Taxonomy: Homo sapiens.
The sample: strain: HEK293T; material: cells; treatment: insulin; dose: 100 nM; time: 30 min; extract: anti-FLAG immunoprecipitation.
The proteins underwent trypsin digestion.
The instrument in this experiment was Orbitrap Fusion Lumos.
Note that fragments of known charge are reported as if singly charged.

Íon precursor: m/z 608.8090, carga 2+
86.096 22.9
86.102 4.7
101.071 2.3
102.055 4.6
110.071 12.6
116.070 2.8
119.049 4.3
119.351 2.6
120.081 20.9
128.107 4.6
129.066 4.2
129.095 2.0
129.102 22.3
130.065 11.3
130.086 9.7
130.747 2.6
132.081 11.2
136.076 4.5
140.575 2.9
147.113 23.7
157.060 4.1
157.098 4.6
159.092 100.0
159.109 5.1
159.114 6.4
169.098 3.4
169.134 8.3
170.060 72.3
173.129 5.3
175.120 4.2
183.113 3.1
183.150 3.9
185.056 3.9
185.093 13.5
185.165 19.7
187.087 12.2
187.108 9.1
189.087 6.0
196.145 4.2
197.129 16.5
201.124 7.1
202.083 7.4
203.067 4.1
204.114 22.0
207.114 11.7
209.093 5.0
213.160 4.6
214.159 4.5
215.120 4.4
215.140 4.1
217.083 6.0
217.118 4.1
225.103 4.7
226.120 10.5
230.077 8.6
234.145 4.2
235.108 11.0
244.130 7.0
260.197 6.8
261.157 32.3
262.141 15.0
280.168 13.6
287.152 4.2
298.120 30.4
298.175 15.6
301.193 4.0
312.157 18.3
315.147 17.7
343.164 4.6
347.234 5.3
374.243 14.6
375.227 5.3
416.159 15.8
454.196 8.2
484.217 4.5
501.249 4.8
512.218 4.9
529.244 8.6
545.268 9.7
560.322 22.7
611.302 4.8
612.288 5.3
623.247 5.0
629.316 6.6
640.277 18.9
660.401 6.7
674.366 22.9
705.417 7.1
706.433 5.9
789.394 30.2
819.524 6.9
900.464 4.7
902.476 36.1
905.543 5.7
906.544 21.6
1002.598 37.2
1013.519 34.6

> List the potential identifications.
WQLDNWLNK (confident, 99%)

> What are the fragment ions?
y1 = 147.11; y2 = 261.16; y3 = 374.24; y4 = 560.32; y5 = 674.37; y6 = 789.39; y7 = 902.48; b2 = 315.15; y1-18 = 129.10; y1-17 = 130.09; y2-17 = 244.13; y8-17 = 1013.52; b2-17 = 298.12; b5-17 = 640.28; a2 = 287.15; internal LDN = 343.16; internal DNW = 416.16; internal LDNW = 529.24; L/I immonium = 86.10; Q immonium = 101.07; W immonium = 159.09

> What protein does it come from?
AF4/FMR2 family member 4 (AFF4, Q9UHB7), residues 472 to 480.

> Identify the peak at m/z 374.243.
Peak m/z 374.243 -> y3: the last 3 residues (LNK), charge 1+.

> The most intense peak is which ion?
That's W immonium at m/z 159.092, in other words the immonium ion of tryptophan.